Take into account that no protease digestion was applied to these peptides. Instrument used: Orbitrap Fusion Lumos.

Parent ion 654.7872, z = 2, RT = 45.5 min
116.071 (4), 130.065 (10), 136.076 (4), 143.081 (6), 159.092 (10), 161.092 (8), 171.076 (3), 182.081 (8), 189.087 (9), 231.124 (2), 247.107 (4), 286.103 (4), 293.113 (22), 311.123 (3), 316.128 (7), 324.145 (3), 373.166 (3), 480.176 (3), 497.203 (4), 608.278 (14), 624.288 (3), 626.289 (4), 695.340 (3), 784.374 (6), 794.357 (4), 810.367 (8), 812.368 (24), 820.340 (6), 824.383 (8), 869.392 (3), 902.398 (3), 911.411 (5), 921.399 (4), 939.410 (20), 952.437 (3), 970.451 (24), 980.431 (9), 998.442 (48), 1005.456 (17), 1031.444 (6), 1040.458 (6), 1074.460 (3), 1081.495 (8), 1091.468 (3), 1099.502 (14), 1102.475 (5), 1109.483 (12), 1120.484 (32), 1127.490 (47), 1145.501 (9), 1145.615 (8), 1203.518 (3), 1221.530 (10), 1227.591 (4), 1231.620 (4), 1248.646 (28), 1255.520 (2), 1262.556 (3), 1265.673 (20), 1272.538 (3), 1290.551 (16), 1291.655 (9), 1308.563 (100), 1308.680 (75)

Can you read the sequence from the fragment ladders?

The neutral mass is 1307.560 Da for the 2+ precursor at m/z 654.7872.

y series, read from the C-terminus, beginning at water plus a proton (19.018):
y1 182.081: +163.063 = Y
y2 311.123: +129.042 = E
y3 497.203: +186.080 = W
y5 820.340: +323.137 = a mass that would fit H + W
y7 1005.456: +185.116 = a mass that would fit G + K
y8 1120.484: +115.028 = D
y9 1221.530: +101.046 = T
Spacing between the final y ion and MH+: 87.04 = S

In the b series, reading runs from the N-terminus and begins at a proton (1.007):
b2 189.087: +188.080 = a mass that would fit G + M, or S + T
b? 626.289: +437.202 = a gap (residues unknown)
b? 812.368: +186.079 = W
b? 998.442: +186.074 = W
b? 1127.490: +129.048 = E
Final b -> MH+ less water: 163.07 = Y

The complement of y 820.340 lies 137.05 from b 626.289: H

Result: STD<185.116>HWWEY, incomplete where a mass is shown.

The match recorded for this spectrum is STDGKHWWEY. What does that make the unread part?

185.116 Da is GK, whose residues add up to 185.116.
The peptide's calculated mass is 1307.557 Da.

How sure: high
Peak assignments:
136.076: immonium Y
159.092: immonium W
161.092: a2
171.076: b2-H2O
182.081: y1
189.087: b2
286.103: b3-H2O
293.113: y2-H2O
311.123: y2
316.128: int(WE)
324.145: int(HW)
373.166: int(WW)
497.203: y3
608.278: b6-H2O
626.289: b6
784.374: a7
794.357: b7-H2O
812.368: b7
820.340: y5
970.451: a8
980.431: b8-H2O
998.442: b8
1005.456: y7
1102.475: y8-H2O
1109.483: b9-H2O
1120.484: y8
1127.490: b9
1203.518: y9-H2O
1221.530: y9
1308.563: parent